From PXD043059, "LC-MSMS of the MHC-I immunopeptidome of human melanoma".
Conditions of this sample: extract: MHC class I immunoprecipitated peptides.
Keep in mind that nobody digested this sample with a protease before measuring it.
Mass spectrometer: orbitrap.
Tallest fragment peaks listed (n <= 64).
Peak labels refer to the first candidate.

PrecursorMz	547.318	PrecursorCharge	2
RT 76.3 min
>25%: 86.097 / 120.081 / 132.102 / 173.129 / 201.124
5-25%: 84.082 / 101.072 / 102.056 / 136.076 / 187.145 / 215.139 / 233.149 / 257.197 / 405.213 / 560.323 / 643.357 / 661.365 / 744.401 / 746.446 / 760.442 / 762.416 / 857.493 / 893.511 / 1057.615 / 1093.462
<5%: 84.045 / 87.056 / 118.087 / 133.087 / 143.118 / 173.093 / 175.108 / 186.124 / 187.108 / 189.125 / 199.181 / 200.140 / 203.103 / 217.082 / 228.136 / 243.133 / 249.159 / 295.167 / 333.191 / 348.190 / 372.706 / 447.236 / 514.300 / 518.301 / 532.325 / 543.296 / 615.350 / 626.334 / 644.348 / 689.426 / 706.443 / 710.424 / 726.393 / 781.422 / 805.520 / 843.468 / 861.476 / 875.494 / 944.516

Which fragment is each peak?
132.102	y1
233.149	y2
689.426	y6
746.446	y7
893.511	y8
201.124	b2
348.190	b3
405.213	b4
760.442	b7
861.476	b8
215.139	y2-H2O
875.494	y8-H2O
843.468	b8-H2O
944.516	b9-H2O
173.129	a2
175.108	int(TT-CO)
186.124	int(GK)
200.140	int(NL-CO)
203.103	int(TT)
228.136	int(NL)
333.191	int(FGK)
447.236	int(FGKN)
84.082	imm(K-NH3)
86.097	imm(L/I)
87.056	imm(N)
120.081	imm(F)

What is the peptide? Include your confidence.
SLFGKNLTTI
Conf.: 99%